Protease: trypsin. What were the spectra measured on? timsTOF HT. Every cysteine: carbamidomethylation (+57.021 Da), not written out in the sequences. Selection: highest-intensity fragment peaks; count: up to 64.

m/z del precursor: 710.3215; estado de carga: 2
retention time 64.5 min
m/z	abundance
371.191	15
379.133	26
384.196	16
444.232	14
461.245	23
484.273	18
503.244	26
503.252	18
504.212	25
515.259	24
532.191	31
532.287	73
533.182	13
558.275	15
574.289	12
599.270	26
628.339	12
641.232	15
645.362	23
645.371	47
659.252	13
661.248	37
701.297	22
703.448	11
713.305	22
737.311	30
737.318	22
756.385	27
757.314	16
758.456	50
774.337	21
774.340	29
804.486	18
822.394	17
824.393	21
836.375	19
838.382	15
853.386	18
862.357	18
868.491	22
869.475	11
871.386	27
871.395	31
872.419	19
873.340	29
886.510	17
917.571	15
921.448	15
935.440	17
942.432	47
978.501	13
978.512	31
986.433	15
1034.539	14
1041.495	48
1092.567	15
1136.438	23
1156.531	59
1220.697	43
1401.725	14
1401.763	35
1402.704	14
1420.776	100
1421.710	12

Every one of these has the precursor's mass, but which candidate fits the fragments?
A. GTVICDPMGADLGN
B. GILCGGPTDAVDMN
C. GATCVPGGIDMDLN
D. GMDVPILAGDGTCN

B
Number of matched b and y ions: 1 for A, 10 for B, 0 for C and 0 for D.

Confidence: 0.99
Interpreted peaks: y3 = 379.133, b4 = 444.232, b6 = 558.275, int(PTDAVD) = 599.270, precursor-H2O^2 = 701.297, b8 = 756.385, b9-H2O = 853.386, y8 = 862.357, b9 = 871.395, b10 = 942.432, b11 = 1041.495, y11 = 1136.438, b12 = 1156.531